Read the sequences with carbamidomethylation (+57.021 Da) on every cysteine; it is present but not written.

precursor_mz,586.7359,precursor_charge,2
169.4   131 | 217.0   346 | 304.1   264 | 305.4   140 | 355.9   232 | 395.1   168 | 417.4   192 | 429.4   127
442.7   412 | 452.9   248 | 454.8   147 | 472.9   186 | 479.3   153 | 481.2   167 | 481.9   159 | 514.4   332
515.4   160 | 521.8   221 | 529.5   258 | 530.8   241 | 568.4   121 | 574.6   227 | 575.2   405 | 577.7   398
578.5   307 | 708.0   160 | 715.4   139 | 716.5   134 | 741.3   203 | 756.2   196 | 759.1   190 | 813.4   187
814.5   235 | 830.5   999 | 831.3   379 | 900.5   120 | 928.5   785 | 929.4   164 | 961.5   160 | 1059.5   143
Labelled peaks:
- y2 +ER, 304.1
- y3 +L, 417.4
- y6 +S[Phospho]ND, 813.4
- y7 +D, 928.5
- y8 +M, 1059.5
- b6, 756.2
- y6-H3PO4, 715.4
- y7-H3PO4, 830.5
- y8-H3PO4, 961.5
- b4-H3PO4, 429.4
- b8-H3PO4, 900.5
- a2, 217.0
- precursor-H2O++, 577.7
- y7-H3PO4 M+1, 831.3
- y7 M+1, 929.4
Proposed sequence: IMDS[Phospho]NDLER
Confidence: 0.99
Mods: phosphorylation on S4
Calculated monoisotopic mass: 1171.4581 Da
Bonds covered: 5 of 8
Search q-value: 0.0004
Precursor neutral mass: 1171.457 Da

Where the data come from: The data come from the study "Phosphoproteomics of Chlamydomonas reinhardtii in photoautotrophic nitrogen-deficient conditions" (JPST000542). Proteolysis was carried out with trypsin. MS used: LTQ Orbitrap. Expect fragment mass errors of up to 0.5 m/z.